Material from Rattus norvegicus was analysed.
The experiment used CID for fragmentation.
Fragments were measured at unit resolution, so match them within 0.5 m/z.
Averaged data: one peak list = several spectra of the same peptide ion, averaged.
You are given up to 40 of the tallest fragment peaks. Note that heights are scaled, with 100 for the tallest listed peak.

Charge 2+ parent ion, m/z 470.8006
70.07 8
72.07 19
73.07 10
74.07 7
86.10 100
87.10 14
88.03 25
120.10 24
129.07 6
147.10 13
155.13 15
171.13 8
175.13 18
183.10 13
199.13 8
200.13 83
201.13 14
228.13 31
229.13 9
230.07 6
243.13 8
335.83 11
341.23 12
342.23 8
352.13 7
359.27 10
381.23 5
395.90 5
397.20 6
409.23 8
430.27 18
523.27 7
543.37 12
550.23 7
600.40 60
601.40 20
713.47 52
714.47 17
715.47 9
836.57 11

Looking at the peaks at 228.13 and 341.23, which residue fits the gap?
The step is 113.10; leucine or isoleucine (L/I) has residue mass 113.08 and matches it.

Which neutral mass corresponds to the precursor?
Subtract 1.00728 from the m/z and multiply the result by 2: 939.587 Da.

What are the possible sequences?
NLLGLALAR (99%)

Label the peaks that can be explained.
175.13,y1
359.27,y3
430.27,y4
543.37,y5
600.40,y6
713.47,y7
228.13,b2
341.23,b3
381.23,b4-NH3
200.13,a2
86.10,immonium L/I
601.40,y6 isotope
714.47,y7 isotope

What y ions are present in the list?
y1, y3, y4, y5, y6 and y7.